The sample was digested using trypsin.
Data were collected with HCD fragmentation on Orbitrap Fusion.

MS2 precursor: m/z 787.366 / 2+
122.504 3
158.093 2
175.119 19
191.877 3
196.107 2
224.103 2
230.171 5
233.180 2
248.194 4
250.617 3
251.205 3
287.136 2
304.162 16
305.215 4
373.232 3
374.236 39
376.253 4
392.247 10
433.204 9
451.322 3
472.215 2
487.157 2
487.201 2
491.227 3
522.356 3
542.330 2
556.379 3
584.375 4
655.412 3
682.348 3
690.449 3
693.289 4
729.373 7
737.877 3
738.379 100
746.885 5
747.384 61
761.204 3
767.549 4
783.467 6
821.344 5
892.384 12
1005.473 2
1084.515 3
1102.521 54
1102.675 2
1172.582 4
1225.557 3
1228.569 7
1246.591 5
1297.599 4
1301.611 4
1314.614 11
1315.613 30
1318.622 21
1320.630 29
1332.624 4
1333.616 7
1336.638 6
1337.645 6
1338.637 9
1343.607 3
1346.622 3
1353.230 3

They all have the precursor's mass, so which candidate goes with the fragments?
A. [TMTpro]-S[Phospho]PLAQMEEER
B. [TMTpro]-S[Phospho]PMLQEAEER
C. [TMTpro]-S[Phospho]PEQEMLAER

Candidate A: [TMTpro]-S[Phospho]PLAQMEEER.

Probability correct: 99%
Peaks accounted for: 158.093 y(1)-NH3; 175.119 y(1); 287.136 y(2)-NH3; 304.162 y(2); 305.215 cleaved tag; 433.204 y(3); 472.215 b(1); 584.375 b(3)-H3PO4; 655.412 b(4)-H3PO4; 682.348 b(3); 693.289 y(5); 738.379 precursor-H3PO4++; 783.467 b(5)-H3PO4; 821.344 y(6); 892.384 y(7); 1005.473 y(8); 1084.515 y(9)-H2O; 1102.521 y(9)